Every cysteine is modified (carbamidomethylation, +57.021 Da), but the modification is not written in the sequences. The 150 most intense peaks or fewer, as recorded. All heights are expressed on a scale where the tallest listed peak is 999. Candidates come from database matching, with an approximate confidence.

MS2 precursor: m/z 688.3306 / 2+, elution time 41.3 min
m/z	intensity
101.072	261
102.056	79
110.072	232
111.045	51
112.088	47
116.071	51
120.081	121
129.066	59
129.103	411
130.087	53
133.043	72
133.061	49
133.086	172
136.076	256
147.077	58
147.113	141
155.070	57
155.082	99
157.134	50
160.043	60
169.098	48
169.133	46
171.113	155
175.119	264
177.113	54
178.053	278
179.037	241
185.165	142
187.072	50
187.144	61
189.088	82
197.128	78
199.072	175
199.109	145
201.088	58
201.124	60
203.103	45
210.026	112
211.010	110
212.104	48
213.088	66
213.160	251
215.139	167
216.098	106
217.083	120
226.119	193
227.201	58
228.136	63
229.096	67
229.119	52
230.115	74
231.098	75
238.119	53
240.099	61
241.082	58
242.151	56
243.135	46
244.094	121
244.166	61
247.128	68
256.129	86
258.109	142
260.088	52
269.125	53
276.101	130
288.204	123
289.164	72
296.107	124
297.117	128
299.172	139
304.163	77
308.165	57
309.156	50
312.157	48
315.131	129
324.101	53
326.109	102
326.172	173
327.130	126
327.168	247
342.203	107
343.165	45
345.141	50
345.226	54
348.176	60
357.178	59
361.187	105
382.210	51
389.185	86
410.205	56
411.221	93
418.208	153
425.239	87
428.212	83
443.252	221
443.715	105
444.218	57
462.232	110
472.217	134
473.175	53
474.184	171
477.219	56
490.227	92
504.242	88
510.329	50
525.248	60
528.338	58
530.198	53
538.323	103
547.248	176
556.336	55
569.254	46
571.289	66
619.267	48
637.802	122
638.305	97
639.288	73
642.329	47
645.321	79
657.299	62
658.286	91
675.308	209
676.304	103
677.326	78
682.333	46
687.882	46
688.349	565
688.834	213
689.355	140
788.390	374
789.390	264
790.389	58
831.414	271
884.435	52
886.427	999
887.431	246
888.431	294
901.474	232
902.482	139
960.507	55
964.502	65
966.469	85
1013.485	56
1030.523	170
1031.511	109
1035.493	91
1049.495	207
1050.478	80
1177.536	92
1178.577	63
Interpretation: TPGAYPGIDAEER (99%)
Mods: none
Molecular formula: C59H90N16O22
Precursor mass error: +3.7 ppm
Intensity explained: 26%
Cleavages seen: 9 of 12
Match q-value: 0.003
Cleavage: one end was not made by the enzyme
Order not fixed by the main ion series: P6-I8, A10-E11
Fragment matches: 102.056 is immonium E, 112.088 is immonium R-NH3, 136.076 is immonium Y, 171.113 is a_2, 175.119 is y_1, 199.109 is b_2, 226.119 is PGA internal, 228.136 is a_3, 238.119 is b_3-H2O, 256.129 is b_3, 299.172 is a_4, 304.163 is y_2, 309.156 is b_4-H2O, 327.168 is b_4, 357.178 is GIDA internal, 389.185 is PGAY internal, 443.715 is y_8 2+, 444.218 is y_8 2+ M+1, 462.232 is a_5, 472.217 is b_5-H2O, 490.227 is b_5, 504.242 is y_4, 525.248 is y_9 2+, 619.267 is y_5, 637.802 is y_12 2+, 638.305 is y_12 2+ M+1, 886.427 is y_8, 887.431 is y_8 M+1, 1049.495 is y_9, 1177.536 is y_11

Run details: Cleaved with trypsin. How were the spectra acquired? On Q Exactive, using HCD.